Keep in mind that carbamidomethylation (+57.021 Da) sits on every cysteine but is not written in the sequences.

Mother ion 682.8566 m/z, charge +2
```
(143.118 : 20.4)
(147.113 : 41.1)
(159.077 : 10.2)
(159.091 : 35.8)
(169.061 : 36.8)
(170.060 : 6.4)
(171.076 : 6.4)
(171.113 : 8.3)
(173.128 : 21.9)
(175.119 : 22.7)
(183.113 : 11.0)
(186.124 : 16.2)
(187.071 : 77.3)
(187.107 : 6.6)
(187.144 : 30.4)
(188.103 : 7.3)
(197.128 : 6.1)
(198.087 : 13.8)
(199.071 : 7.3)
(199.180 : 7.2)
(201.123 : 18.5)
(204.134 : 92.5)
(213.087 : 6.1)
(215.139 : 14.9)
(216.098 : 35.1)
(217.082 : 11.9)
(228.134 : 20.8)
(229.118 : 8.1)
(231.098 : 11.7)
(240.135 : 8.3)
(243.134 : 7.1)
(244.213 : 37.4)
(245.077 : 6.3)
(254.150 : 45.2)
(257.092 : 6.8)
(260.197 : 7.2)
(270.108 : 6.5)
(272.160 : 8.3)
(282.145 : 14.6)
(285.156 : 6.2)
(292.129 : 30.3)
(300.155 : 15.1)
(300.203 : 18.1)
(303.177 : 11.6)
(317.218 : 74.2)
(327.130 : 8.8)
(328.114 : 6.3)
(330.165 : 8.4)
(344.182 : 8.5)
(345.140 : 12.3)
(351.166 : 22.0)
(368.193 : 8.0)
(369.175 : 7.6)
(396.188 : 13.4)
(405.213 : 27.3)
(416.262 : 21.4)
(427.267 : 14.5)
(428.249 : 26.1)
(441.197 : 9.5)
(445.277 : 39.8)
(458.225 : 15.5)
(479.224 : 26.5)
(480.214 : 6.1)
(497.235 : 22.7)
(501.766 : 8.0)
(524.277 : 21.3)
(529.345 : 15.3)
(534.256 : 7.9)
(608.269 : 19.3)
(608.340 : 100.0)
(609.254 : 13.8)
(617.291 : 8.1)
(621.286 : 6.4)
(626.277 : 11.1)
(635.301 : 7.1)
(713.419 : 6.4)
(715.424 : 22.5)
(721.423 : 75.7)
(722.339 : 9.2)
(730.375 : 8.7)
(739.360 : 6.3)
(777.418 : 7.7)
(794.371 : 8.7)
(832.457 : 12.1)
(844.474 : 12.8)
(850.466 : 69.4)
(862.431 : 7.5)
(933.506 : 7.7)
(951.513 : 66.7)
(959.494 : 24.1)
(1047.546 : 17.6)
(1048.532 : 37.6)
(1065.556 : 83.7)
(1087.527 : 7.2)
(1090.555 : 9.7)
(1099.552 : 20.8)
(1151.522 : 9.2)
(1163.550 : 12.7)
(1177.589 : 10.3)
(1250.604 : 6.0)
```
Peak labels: [(143.118, "GI-CO internal"), (147.113, "y(1)"), (159.077, "a(2)"), (169.061, "b(2)-H2O"), (171.113, "GI internal"), (186.124, "y(2)-H2O"), (187.071, "b(2)"), (187.107, "y(2)-NH3"), (188.103, "NT-CO internal"), (198.087, "NT-H2O internal"), (204.134, "y(2)"), (213.087, "TE-H2O internal"), (215.139, "EI-CO internal"), (216.098, "NT internal"), (228.134, "IN internal"), (231.098, "TE internal"), (243.134, "EI internal"), (272.160, "a(3)"), (282.145, "b(3)-H2O"), (285.156, "GIN internal"), (292.129, "YQ internal"), (300.155, "b(3)"), (317.218, "y(3)"), (327.130, "NTE-H2O internal"), (344.182, "TEI internal"), (345.140, "NTE internal"), (396.188, "b(4)-H2O"), (405.213, "IYQ internal"), (427.267, "y(4)-H2O"), (428.249, "y(4)-NH3"), (445.277, "y(4)"), (458.225, "INTE internal"), (497.235, "b(5)-H2O"), (524.277, "y(9)-H2O²⁺"), (534.256, "EIYQ internal"), (608.340, "y(5)"), (626.277, "b(6)-H2O"), (721.423, "y(6)"), (739.360, "b(7)-H2O"), (832.457, "y(7)-H2O"), (850.466, "y(7)"), (933.506, "y(8)-H2O"), (951.513, "y(8)"), (1047.546, "y(9)-H2O"), (1048.532, "y(9)-NH3"), (1065.556, "y(9)")]
Suggested sequence: EGINTEIYQLGK
Posterior probability: 99%
Competing matches: -
Molecular formula: C60H97N15O21 | Share of listed intensity explained: 64% | Taxon: Entamoeba histolytica | Neutral mass: 1363.699 Da
Looks chimeric with: VTGM(ox)DEWLLQR [z=2] - y(1) 175.119, b(2) 201.123, y(2) 303.177, y(3) 416.262, y(4) 529.345, y(5) 715.424, y(7) 959.494, y(9) 1163.550

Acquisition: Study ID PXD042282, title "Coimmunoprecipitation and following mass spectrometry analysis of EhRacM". Sample origin: Entamoeba histolytica HM-1:IMSS. Recorded for this sample: strain: HM-1:IMSS; material: trophozoites; genotype: empty vector (pEhEx-HA mock); treatment: DSP crosslinking; medium: BIS medium; extract: anti-HA co-immunoprecipitation eluate. Peptides were generated by digestion with trypsin. The experiment used Orbitrap Fusion Lumos as its mass spectrometer.